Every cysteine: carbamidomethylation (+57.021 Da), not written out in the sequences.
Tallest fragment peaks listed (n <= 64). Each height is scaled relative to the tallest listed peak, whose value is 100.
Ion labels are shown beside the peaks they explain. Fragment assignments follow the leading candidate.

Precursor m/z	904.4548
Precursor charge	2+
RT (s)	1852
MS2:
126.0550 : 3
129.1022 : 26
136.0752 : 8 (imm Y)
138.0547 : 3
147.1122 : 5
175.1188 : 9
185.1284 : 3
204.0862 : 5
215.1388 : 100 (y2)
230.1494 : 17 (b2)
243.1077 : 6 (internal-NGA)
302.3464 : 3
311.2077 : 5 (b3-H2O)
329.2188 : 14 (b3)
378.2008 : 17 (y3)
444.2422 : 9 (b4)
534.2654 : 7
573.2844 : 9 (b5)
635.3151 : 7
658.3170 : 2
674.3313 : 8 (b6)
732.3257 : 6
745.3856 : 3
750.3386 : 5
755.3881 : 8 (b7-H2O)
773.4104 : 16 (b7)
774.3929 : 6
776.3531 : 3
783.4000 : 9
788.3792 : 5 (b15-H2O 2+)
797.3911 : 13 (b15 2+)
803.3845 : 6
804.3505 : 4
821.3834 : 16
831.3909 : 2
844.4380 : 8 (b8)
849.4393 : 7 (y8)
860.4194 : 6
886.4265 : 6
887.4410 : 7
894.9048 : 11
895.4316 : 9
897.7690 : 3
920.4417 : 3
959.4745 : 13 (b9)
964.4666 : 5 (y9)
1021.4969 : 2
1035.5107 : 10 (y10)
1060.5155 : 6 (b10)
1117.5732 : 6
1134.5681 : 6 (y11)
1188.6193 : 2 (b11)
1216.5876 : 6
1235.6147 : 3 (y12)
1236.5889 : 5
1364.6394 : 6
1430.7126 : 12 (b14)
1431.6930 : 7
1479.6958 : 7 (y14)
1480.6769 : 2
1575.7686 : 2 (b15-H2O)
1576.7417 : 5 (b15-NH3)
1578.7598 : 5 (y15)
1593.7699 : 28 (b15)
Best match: TKVDETVADTKNGAYPV
Match confidence: very strong
Elemental formula: C78H126N20O29
Monoisotopic mass: 1806.9000 Da
Intensity explained: 63%
Cleavages seen: 12 of 16
Neutral mass: 1806.895 Da
Stretches of unproven order: T1-K2, N12-A14, P16-V17

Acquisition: Proteins were cut into peptides with trypsin.